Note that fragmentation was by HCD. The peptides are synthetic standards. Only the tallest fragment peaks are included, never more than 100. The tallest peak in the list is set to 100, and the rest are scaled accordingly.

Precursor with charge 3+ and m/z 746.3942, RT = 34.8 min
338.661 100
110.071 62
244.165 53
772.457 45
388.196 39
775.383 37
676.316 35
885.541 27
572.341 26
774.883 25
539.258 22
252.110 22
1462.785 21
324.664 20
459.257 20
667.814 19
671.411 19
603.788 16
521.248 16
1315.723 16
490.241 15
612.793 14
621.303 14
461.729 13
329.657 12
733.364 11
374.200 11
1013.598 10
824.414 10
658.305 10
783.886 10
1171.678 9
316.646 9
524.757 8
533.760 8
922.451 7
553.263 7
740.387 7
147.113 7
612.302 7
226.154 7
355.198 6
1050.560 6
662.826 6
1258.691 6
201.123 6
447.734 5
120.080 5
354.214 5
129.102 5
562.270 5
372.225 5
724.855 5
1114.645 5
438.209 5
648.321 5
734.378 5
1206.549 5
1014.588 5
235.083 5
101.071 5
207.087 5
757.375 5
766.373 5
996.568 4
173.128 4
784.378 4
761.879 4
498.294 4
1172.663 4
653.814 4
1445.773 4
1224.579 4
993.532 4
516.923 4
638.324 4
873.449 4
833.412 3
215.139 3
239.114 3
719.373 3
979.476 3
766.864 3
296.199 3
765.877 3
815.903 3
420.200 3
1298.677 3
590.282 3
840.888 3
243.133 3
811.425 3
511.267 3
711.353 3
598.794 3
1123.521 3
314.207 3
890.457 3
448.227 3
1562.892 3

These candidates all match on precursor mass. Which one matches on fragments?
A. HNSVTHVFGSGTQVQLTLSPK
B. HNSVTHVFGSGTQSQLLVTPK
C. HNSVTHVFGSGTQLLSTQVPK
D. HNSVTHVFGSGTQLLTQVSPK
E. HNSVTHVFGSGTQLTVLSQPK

E, sequence HNSVTHVFGSGTQLTVLSQPK.

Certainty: almost certain, 99%
Interpreted peaks:
y1: 147.11
y2: 244.17
y3: 372.23
y4: 459.26
y5: 572.34
y6: 671.41
y7: 772.46
y8: 885.54
y9: 1013.60
y10: 1114.65
y11: 1171.68
y12: 1258.69
y13: 1315.72
y14: 1462.79
y19²⁺: 993.53
y20²⁺: 1050.56
b2: 252.11
b4: 438.21
b5: 539.26
b6: 676.32
b6²⁺: 338.66
b7: 775.38
b7²⁺: 388.20
b8: 922.45
b8²⁺: 461.73
b9: 979.48
b9²⁺: 490.24
b10²⁺: 533.76
b11: 1123.52
b11²⁺: 562.27
b12: 1224.58
b12²⁺: 612.79
b14²⁺: 733.36
b15²⁺: 783.89
b16²⁺: 833.41
y1-H2O: 129.10
y2-H2O: 226.15
y3-H2O: 354.21
y3-NH3: 355.20
y9-NH3: 996.57
y9-H2O²⁺: 498.29
y14-NH3: 1445.77
b2-NH3: 235.08
b4-H2O: 420.20
b5-H2O: 521.25
b6-H2O: 658.31
b6-H2O²⁺: 329.66
b7-H2O: 757.38
b10-H2O²⁺: 524.76
b11-H2O²⁺: 553.26
b12-H2O²⁺: 603.79
b13-H2O²⁺: 667.81
b14-NH3²⁺: 724.86
b15-H2O²⁺: 774.88
b16-H2O²⁺: 824.41
a6: 648.32
prec-H2O³⁺: 740.39
internal VT-CO: 173.13
internal VT: 201.12
internal LT: 215.14
internal TH: 239.11
internal LTV-H2O: 296.20
internal LTV: 314.21
immonium Q: 101.07
immonium H: 110.07
immonium F: 120.08